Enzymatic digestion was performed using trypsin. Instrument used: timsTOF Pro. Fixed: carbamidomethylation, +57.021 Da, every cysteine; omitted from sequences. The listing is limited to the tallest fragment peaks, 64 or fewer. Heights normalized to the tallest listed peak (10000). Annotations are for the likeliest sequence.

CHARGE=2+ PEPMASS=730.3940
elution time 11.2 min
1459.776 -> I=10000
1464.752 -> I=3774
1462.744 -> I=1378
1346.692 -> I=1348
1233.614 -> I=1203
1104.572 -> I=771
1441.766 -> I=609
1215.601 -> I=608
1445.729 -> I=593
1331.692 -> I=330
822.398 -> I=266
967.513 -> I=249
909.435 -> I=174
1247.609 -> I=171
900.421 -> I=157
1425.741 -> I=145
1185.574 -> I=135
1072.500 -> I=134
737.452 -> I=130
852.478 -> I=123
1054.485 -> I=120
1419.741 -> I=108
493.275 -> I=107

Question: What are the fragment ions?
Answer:
mz,ion
737.452,y(6)
852.478,y(7)
967.513,y(8)
1104.572,y(9)
1233.614,y(10)
1346.692,y(11)
493.275,b(4)
822.398,b(7)
909.435,b(8)
1072.500,b(9)
1185.574,b(10)
1215.601,y(10)-18
1054.485,b(9)-18
1459.776,precursor

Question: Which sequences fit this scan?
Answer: {"ILEHDDVSYLKK": "99%"}

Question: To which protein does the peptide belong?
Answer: Ganglioside-induced differentiation-associated protein 1-like 1 (Gdap1l1, Q8VE33), residues 221 to 232.

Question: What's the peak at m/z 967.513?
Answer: The peak at m/z 967.513 is assigned to y(8), which represents the last 8 residues (DDVSYLKK), charge 1+.

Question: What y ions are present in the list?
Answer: y6, y7, y8, y9, y10 and y11.